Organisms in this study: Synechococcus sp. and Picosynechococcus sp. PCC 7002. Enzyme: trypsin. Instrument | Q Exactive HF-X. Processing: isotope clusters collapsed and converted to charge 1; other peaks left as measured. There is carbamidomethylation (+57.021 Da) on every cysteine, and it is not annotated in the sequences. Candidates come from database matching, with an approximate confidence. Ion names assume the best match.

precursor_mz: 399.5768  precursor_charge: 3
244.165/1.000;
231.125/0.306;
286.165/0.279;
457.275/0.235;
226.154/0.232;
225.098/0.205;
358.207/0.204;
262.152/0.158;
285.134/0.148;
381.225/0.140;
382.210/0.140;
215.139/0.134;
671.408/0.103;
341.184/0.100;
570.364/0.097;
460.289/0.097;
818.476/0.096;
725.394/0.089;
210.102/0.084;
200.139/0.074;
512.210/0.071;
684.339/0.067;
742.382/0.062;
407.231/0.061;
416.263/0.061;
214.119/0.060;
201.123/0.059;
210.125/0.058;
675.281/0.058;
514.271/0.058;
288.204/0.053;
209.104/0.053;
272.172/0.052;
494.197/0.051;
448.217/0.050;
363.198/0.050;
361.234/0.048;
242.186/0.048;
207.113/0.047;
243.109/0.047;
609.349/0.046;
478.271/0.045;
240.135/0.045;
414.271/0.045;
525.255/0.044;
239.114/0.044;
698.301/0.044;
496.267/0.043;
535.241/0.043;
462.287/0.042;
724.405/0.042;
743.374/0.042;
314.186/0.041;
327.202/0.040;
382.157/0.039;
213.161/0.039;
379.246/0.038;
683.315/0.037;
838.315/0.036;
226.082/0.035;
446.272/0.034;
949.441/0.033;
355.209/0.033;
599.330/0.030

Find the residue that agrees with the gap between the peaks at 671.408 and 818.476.
The step is 147.068; phenylalanine (F) has residue mass 147.068 and matches it.

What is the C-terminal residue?
It is lysine (K).

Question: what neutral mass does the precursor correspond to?
Applying (m/z − 1.00728) × 3 yields 1195.709 Da.

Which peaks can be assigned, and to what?
244.165 is y2, 457.275 is y4, 226.154 is y2-H2O, 358.207 is y3, 671.408 is y6, 341.184 is y3-NH3, 570.364 is y5, 818.476 is y7, 361.234 is b3-H2O, 242.186 is b2, 609.349 is b5-H2O, 478.271 is y8 2+, 314.186 is b5 2+, 327.202 is y6-H2O 2+, 379.246 is b3

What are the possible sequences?
* LKHFTIVNPK | near certain

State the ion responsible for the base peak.
m/z 244.165 represents y2, namely the last 2 residues (PK), charge 1+.

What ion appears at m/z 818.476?
The ion at m/z 818.476 is y7, corresponding to the last 7 residues (FTIVNPK), charge 1+.

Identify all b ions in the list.
b2, b3 and b5.

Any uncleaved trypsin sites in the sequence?
1 found, after K2.